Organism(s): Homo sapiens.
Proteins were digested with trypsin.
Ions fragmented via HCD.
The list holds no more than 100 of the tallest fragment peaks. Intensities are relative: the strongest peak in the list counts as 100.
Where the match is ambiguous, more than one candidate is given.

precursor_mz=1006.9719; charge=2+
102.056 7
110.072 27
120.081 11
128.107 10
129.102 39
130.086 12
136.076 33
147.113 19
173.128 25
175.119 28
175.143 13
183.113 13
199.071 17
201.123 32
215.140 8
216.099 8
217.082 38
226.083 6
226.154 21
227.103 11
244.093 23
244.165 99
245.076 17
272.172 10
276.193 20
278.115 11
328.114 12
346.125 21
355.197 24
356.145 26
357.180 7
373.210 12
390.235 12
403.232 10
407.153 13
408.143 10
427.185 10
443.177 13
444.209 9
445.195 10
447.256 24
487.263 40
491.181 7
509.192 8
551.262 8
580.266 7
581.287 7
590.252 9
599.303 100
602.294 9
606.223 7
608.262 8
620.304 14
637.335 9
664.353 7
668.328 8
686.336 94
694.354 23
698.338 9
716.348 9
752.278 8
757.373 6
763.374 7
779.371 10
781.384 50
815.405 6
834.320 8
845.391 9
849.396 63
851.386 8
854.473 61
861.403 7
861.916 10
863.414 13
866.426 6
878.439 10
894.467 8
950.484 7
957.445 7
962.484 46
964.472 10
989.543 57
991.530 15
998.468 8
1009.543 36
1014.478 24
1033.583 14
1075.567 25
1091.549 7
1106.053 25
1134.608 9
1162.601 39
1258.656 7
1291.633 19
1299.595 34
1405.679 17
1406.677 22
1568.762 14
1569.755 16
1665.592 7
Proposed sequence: VTN(deam)EYNESLLYSPEEPK, 95%
Protein match: NAD kinase 2, mitochondrial (NADK2, Q4G0N4)
Assignments: 599.303: y5; 244.165: y2; 686.336: y6; 849.396: y7; 962.484: y8; 129.102: y1-H2O; 1162.601: y10; 217.082: internal TN(deam); 136.076: immonium Y; 201.123: b2; 356.145: internal PEE; 173.128: a2; 1075.567: y9; 355.197: y3-H2O; 244.093: internal NE; 1406.677: y12 isotope; 346.125: internal TN(deam)E; 226.154: y2-H2O; 147.113: y1; 1291.633: y11; 245.076: internal N(deam)E; 1405.679: y12; 199.071: internal TN(deam)-H2O; 1569.755: y13 isotope; 1568.762: y13; 443.177: internal SPEE; 183.113: b2-H2O; 407.153: internal EYN; 373.210: y3; 130.086: y1-NH3; 328.114: internal TN(deam)E-H2O; 278.115: internal YN; 227.103: internal PE; 427.185: b4-H2O; 408.143: internal N(deam)EY; 445.195: b4; 444.209: internal NESL; 590.252: b5-H2O; 608.262: b5; 216.099: internal NE-CO; 834.320: b7-NH3; 998.468: p-NH3++; 668.328: y6-H2O; 509.192: internal TN(deam)EY; 957.445: y16++; 102.056: immonium E; 581.287: y5-H2O; 226.083: internal NE-H2O